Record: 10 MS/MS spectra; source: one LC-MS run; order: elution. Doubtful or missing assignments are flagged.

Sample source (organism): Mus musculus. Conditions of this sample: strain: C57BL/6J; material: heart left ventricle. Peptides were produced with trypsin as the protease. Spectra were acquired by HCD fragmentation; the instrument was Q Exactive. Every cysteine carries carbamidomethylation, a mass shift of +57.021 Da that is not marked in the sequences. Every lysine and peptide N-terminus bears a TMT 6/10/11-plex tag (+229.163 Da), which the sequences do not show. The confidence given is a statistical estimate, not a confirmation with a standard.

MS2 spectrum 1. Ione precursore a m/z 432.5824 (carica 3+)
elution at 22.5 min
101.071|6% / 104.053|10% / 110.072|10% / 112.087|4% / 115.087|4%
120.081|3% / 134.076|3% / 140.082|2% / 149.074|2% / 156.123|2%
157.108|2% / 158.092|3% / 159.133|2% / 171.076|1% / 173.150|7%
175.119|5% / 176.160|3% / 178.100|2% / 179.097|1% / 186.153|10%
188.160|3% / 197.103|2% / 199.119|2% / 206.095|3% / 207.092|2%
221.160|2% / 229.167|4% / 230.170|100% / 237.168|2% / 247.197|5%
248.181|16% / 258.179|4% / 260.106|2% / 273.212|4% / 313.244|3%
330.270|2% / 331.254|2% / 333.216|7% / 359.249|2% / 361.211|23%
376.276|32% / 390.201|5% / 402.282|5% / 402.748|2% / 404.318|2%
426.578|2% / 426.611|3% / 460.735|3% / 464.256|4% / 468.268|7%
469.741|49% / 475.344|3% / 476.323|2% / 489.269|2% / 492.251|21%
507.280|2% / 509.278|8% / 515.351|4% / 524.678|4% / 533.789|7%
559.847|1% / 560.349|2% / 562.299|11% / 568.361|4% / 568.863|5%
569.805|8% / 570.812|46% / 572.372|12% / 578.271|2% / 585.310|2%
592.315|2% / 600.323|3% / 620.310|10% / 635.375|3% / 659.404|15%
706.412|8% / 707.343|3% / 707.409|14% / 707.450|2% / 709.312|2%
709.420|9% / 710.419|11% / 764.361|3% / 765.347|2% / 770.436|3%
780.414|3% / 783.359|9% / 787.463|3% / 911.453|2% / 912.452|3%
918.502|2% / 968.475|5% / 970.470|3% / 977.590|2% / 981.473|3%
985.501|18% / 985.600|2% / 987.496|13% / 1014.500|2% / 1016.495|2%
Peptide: MMQSGRK 99%
Molecular formula: C48[13C]8H100N14[15N]2O14S2
Measured neutral mass: 1294.725 Da
Fragment annotation:
101.071  imm(Q)
104.053  imm(M)
112.087  imm(R-NH3)
230.170  cleaved tag
258.179  y2-NH3^2
333.216  a1
359.249  y1-NH3
361.211  b1
376.276  y1
402.748  y5^2
426.578  parent-H2O^3
460.735  b6^2
464.256  a2
468.268  y6^2
492.251  b2
515.351  y2-NH3
572.372  y3-NH3
592.315  a3
620.310  b3
659.404  y4-NH3
707.343  b4
764.361  b5
787.463  y5-NH3
918.502  y6-NH3

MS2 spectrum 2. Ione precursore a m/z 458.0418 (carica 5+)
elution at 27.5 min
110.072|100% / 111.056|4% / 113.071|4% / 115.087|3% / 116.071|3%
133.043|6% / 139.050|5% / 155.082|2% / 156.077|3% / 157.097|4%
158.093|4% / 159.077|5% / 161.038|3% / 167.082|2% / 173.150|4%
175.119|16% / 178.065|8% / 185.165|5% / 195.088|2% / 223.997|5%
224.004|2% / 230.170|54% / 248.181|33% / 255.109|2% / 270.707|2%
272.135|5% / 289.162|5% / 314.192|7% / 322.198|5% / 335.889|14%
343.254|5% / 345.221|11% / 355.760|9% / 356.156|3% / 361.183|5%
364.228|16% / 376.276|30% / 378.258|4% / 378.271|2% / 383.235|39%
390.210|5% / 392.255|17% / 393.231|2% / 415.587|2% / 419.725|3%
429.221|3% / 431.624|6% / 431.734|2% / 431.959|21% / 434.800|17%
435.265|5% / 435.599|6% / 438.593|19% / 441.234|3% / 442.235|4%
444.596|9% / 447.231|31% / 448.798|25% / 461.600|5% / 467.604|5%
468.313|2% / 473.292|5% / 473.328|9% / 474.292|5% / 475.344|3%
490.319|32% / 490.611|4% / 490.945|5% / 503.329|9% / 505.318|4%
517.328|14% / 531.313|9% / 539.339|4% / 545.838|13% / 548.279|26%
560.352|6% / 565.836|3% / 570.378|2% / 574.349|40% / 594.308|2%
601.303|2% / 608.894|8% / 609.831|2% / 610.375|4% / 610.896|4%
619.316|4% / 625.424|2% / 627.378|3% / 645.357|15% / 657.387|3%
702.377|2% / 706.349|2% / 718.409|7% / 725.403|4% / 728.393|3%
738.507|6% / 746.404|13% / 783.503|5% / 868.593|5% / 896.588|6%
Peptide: RVLGQLHGGPSSCSATGTNR with an M+2 precursor 99%
Molecular formula: C90[13C]4H159N32[15N]O31S
Source protein: Protease 1 (P15636)
Measured neutral mass: 2285.173 Da (M+2 peak)
Fragment annotation:
110.072  imm(H)
133.043  imm(C(cam))
155.082  int. GP
158.093  y1-NH3
159.077  int. SA
175.119  y1
195.088  int. HG
230.170  cleaved tag
272.135  y2-NH3
289.162  y2
345.221  b7^3
364.228  b8^3
383.235  b9^3
390.210  y3
392.255  b5^2
415.587  b10^3
429.221  y4-H2O
444.596  b11^3
447.231  y4
448.798  b6^2
468.313  b2-NH3
517.328  b7^2
545.838  b8^2
548.279  y5
565.836  b9-NH3^2
574.349  b9^2
601.303  y6-H2O
619.316  y6
657.387  b11-H2O^2
706.349  y7
783.503  b5
868.593  a6
896.588  b6

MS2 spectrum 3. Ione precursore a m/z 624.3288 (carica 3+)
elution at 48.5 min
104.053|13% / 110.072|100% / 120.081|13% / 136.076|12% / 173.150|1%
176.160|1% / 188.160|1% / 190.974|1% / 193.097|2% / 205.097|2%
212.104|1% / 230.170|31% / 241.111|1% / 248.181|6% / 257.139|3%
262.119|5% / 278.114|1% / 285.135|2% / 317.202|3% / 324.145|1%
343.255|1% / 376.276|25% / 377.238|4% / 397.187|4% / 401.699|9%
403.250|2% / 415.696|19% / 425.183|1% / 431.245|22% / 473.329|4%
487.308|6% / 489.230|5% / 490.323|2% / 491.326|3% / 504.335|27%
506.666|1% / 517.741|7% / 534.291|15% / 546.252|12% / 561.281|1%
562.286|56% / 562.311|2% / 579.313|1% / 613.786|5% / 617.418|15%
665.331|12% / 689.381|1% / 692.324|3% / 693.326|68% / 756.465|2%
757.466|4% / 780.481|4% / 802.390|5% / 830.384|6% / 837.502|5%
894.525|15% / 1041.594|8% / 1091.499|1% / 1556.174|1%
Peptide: SNMMHFGGYIQK 99%
Molecular formula: C78[13C]8H133N19[15N]2O21S2
Source protein: Troponin T, cardiac muscle (Tnnt2, P50752)
Measured neutral mass: 1869.965 Da
Fragment annotation:
104.053  imm(M)
110.072  imm(H)
120.081  imm(F)
136.076  imm(Y)
205.097  int. FG
230.170  cleaved tag
257.139  int. HF-CO
262.119  int. FGG
278.114  int. GGY
285.135  int. HF
317.202  b1
376.276  y1
403.250  a2
415.696  b5^2
425.183  int. FGGY
431.245  b2
487.308  y2-NH3
489.230  b6^2
504.335  y2
517.741  b7^2
534.291  a3
546.252  b8^2
562.286  b3
617.418  y3
665.331  a4
693.326  b4
780.481  y4
802.390  a5
830.384  b5
837.502  y5
894.525  y6
1041.594  y7
1091.499  b8

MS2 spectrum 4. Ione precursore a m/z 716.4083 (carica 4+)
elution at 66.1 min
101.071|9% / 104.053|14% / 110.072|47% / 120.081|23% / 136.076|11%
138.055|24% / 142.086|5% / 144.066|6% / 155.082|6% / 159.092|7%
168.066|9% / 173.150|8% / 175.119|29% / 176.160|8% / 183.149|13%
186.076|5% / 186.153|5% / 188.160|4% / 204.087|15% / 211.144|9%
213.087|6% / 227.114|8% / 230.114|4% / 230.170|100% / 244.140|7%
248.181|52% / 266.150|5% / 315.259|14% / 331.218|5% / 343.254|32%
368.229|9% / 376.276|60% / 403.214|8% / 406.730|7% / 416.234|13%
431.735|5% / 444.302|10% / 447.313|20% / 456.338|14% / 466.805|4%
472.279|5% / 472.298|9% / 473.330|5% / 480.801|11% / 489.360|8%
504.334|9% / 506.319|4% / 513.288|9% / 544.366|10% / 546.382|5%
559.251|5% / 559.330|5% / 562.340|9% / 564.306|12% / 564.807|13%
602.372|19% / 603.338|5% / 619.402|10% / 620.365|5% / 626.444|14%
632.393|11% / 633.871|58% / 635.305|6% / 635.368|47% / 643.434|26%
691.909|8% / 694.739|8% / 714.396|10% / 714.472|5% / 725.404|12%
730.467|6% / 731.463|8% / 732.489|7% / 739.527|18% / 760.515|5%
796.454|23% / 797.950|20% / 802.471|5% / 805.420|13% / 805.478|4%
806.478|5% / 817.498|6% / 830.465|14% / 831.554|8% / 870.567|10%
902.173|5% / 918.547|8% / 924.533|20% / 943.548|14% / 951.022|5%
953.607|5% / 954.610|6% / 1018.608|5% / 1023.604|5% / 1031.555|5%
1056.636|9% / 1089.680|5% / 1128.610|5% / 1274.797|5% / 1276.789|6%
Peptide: LEMKPPDIPDSRVPIPTMPIR with an M+2 precursor 99%
Molecular formula: C123[13C]8H220N30[15N]2O34S2
Source protein: Titin (Ttn, A2ASS6)
Measured neutral mass: 2861.604 Da (M+2 peak)
Fragment annotation:
104.053  imm(M)
175.119  y1
230.170  cleaved tag
315.259  a1
343.254  b1
368.229  y3-NH3
444.302  a2
472.298  b2
480.801  b4^2
603.338  b3
633.871  y11^2
635.305  int. PPDIPD
635.368  b7^2
691.909  b8^2
714.396  y6
796.454  y14^2
797.950  b10^2
924.533  y8
951.022  y17^2
1023.604  y9

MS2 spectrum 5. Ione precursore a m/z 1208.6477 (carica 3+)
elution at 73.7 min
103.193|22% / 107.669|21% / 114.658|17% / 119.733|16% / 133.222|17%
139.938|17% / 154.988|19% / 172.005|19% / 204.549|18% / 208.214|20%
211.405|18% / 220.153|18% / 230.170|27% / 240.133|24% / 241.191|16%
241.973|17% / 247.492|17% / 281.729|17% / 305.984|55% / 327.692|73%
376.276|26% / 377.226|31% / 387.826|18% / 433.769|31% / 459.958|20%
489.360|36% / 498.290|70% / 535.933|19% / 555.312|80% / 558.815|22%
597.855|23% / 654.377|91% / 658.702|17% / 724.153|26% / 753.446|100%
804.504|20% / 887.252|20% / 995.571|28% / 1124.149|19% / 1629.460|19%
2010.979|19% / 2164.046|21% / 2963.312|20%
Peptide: VSTHVIENIYLPAAQTMNSGTFNTTVDIK with an M+1 precursor 85%
Molecular formula: C155[13C]8H262N38[15N]2O50S
Measured neutral mass: 3622.921 Da (M+1 peak)
Fragment annotation:
230.170  cleaved tag
240.133  int. PAA
327.692  b4^2
376.276  y1
377.226  b5^2
433.769  b6^2
489.360  y2
498.290  b7^2
555.312  b8^2
654.377  b4
753.446  b5
804.504  y5
995.571  b7

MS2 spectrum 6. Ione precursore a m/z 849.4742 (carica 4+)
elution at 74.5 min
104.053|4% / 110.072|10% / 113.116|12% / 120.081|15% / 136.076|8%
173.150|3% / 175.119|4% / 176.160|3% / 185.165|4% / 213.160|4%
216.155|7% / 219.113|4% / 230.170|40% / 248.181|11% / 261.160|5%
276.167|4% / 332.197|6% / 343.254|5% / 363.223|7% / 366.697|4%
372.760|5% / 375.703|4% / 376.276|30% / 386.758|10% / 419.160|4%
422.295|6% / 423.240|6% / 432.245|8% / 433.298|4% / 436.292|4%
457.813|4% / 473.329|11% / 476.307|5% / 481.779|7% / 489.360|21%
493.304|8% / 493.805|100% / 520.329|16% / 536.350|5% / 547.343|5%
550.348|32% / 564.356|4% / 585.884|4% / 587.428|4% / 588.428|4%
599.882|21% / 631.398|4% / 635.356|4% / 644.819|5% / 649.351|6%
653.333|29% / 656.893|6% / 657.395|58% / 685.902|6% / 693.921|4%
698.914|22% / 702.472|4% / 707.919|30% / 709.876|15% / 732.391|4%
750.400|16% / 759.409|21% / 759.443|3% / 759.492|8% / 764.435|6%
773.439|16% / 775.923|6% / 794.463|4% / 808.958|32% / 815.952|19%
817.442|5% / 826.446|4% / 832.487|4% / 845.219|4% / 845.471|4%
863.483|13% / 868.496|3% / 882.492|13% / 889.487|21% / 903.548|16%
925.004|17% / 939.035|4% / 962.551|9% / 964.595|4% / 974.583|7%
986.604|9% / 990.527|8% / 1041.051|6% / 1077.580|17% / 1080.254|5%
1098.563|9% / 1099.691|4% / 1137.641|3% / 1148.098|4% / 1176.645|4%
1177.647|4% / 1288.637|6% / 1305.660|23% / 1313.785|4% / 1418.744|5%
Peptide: KGQVDLVDTMAFLVIPNSTRDDSGK with an M+1 precursor 99%
Molecular formula: C140[13C]12H252N35[15N]3O46S
Source protein: Titin (Ttn, A2ASS6)
Measured neutral mass: 3393.868 Da (M+1 peak)
Fragment annotation:
104.053  imm(M)
120.081  imm(F)
185.165  int. LV-CO
213.160  int. LV
219.113  int. AF
230.170  cleaved tag
261.160  int. FL
332.197  int. AFL
376.276  y1
386.758  b3^2
419.160  int. DTMA
433.298  y2
436.292  b4^2
493.805  b5^2
520.329  y3
550.348  b6^2
587.428  b1
588.428  b1+i
599.882  b7^2
635.356  y4
644.819  y10-NH3^2
653.333  y10^2
657.395  b8^2
698.914  b9-H2O^2
707.919  b9^2
709.876  y11^2
750.400  y12-H2O^2
759.409  y12^2
764.435  b10-H2O^2
773.439  b10^2
808.958  b11^2
815.952  y13^2
882.492  b12^2
889.487  y14^2
925.004  y15^2
939.035  b13^2
986.604  b5
990.527  y16^2
1041.051  y17^2
1098.563  y18^2
1099.691  b6
1148.098  y19^2
1288.637  y10-NH3
1305.660  y10
1313.785  b8
1418.744  y11

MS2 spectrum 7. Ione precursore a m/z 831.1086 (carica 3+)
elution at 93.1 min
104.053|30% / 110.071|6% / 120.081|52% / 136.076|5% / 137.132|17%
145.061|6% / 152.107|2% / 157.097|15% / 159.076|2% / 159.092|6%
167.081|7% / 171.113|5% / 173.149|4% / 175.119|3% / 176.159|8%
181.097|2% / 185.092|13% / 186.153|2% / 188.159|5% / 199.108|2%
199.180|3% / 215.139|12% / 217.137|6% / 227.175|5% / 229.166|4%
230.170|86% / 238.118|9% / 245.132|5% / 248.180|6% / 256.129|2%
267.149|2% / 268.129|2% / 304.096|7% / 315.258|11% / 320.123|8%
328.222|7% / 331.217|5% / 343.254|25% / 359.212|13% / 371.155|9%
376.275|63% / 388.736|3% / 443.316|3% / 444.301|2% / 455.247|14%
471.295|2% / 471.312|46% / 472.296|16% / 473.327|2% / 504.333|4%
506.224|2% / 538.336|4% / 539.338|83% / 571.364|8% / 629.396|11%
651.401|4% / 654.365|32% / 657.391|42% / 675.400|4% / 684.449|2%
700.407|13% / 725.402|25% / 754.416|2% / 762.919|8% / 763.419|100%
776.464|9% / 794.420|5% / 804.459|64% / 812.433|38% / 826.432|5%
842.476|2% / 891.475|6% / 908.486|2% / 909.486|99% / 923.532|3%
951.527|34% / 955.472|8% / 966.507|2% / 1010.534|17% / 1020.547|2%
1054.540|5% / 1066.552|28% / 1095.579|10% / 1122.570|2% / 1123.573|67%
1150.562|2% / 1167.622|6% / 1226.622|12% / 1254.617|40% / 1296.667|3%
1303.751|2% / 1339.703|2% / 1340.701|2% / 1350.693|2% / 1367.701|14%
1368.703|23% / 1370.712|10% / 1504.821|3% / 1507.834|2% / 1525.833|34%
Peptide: IQWFFN(deam)GMLLTPSADYK with an M+1 precursor 90%
Molecular formula: C113[13C]8H178N22[15N]2O30S
Source protein: Titin (Ttn, A2ASS6)
Measured neutral mass: 2490.304 Da (M+1 peak)
Fragment annotation:
104.053  imm(M)
120.081  imm(F)
136.076  imm(Y)
157.097  int. PS-CO
159.076  int. SA
159.092  imm(W)
167.081  int. PS-H2O
171.113  int. TP-CO
181.097  int. TP-H2O
185.092  int. PS
199.108  int. TP
199.180  int. LL-CO
215.139  int. LT
217.137  int. ML-CO
227.175  int. LL
230.170  cleaved tag
238.118  int. PSA-H2O
245.132  int. ML
256.129  int. PSA
304.096  int. N(deam)GM
315.258  a1
320.123  int. FN(deam)G
328.222  int. LLT
343.254  b1
371.155  int. PSAD
376.275  y1
443.316  a2
455.247  y6^2
471.312  b2
539.338  y2
629.396  a3
654.365  y3
657.391  b3
725.402  y4
776.464  a4
794.420  y5-H2O
804.459  b4
812.433  y5
891.475  y6-H2O
909.486  y6
923.532  a5
951.527  b5
1010.534  y7
1066.552  b6
1095.579  a7
1123.573  b7
1226.622  a8
1254.617  b8
1339.703  a9
1340.701  a9+i
1367.701  b9
1368.703  b9+i

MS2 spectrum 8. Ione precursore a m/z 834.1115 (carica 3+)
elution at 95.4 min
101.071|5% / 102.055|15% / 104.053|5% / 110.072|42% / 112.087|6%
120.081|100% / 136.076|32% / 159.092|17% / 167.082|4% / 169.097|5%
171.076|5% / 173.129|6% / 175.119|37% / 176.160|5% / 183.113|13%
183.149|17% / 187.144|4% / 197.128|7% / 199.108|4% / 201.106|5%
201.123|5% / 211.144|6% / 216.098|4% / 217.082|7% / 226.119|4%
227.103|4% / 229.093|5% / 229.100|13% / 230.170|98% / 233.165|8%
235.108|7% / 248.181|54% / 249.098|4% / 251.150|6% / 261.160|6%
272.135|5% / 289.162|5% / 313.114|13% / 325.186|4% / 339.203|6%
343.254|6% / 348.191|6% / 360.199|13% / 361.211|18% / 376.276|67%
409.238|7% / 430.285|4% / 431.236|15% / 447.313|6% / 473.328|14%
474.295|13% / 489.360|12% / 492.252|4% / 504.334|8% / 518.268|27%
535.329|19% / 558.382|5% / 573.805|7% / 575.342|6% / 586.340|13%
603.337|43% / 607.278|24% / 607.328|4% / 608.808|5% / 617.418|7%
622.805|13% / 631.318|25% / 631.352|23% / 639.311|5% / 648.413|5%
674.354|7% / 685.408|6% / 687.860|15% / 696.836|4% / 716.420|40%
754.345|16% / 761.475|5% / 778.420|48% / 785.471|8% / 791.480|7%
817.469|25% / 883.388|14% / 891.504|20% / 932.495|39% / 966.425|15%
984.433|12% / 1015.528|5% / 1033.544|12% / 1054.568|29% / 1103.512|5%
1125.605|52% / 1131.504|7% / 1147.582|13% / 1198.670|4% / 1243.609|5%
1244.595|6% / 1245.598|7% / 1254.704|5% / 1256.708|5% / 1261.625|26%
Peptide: MLELTDTNNIAYLFLSAANR with an M+1 precursor 99%
Molecular formula: C108[13C]4H180N27[15N]O34S
Source protein: ATP-binding cassette sub-family C member 9 (Abcc9, P70170)
Measured neutral mass: 2499.313 Da (M+1 peak)
Fragment annotation:
102.055  imm(E)
104.053  imm(M)
112.087  imm(R-NH3)
120.081  imm(F)
136.076  imm(Y)
173.129  int. LS-CO
175.119  y1
183.113  int. LS-H2O
201.123  int. LS
216.098  int. TN
217.082  int. TD
229.093  int. NN
230.170  cleaved tag
233.165  int. LF-CO
235.108  int. AY
261.160  int. LF
272.135  y2-NH3
289.162  y2
348.191  int. IAY
360.199  y3
361.211  b1
431.236  y4
474.295  b2
518.268  y5
575.342  a3
603.337  b3
631.352  y6
716.420  b4
778.420  y7
817.469  b5
891.504  y8
932.495  b6
1015.528  b7-H2O
1033.544  b7
1054.568  y9
1125.605  y10
1147.582  b8
1243.609  b9-H2O
1244.595  b9-NH3
1245.598  b9-NH3+i
1261.625  b9

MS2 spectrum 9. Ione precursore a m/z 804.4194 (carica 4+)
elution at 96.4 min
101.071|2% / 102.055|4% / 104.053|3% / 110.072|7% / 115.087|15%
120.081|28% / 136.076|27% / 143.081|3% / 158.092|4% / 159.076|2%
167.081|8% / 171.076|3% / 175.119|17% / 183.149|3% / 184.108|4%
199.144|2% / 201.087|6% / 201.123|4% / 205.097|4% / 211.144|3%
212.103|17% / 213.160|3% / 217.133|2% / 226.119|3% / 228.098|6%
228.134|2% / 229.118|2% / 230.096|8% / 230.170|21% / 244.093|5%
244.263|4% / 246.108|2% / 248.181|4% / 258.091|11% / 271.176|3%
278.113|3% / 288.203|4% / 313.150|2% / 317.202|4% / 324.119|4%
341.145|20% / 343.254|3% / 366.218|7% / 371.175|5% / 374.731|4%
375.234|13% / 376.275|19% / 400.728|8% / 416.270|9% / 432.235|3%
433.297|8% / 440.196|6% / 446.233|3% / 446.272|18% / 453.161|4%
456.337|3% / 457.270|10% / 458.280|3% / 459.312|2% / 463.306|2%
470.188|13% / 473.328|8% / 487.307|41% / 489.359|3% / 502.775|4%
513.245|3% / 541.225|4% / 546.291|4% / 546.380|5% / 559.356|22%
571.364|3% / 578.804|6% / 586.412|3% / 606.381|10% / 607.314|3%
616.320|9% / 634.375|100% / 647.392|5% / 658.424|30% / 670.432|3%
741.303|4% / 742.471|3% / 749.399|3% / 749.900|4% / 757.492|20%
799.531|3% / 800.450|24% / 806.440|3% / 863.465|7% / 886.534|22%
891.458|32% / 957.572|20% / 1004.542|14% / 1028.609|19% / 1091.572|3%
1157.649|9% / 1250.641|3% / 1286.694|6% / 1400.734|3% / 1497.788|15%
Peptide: SVAFPCISTGVFGYPNEEAAEVVLASLR with an M+2 precursor 99%
Molecular formula: C142[13C]4H227N34[15N]O44S
Source protein: ADP-ribose glycohydrolase MACROD1 (Macrod1, Q922B1)
Measured neutral mass: 3213.648 Da (M+2 peak)
Fragment annotation:
102.055  imm(E)
115.087  int. AA-CO
120.081  imm(F)
136.076  imm(Y)
143.081  int. AA
158.092  y1-NH3
159.076  int. TG
175.119  y1
184.108  int. PN-CO
199.144  int. VV
201.087  int. EA
201.123  int. IS
205.097  int. FG
212.103  int. PN
213.160  int. VL
228.098  int. STG-H2O
229.118  int. EV
230.096  int. PC-CO
230.170  cleaved tag
244.093  int. NE
246.108  int. STG
258.091  int. PC
271.176  y2-NH3
288.203  y2
317.202  b1
341.145  int. PNE
371.175  int. PCI
375.234  y3
416.270  b2
446.272  y4
459.312  a3
470.188  int. PNEE
487.307  b3
541.225  int. PNEEA
559.356  y5
606.381  a4
634.375  b4
658.424  y6
749.399  y14^2
749.900  y14^2+i
757.492  y7
863.465  a6
886.534  y8
891.458  b6
957.572  y9
1004.542  b7
1028.609  y10
1091.572  b8
1157.649  y11
1286.694  y12
1400.734  y13
1497.788  y14

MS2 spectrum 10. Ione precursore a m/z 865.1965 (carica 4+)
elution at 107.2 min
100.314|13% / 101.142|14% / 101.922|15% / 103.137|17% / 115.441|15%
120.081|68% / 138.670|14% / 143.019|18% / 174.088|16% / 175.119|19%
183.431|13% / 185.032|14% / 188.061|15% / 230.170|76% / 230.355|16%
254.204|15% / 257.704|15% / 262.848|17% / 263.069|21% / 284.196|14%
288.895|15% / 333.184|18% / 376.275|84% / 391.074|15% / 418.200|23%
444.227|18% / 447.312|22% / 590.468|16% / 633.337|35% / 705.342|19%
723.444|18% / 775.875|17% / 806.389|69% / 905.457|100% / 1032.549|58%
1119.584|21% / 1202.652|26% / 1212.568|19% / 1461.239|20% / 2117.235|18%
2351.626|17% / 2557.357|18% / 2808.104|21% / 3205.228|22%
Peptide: SVCETVLM(ox)DFDALVQAQTGLGTAAVIVMDR with an M+2 precursor 60%
Measured neutral mass: 3456.757 Da (M+2 peak)
Fragment annotation:
120.081  imm(F)
175.119  y1
230.170  cleaved tag
284.196  int. ALV
633.337  y5
705.342  b4
806.389  b5
905.457  b6
1032.549  y10
1202.652  y12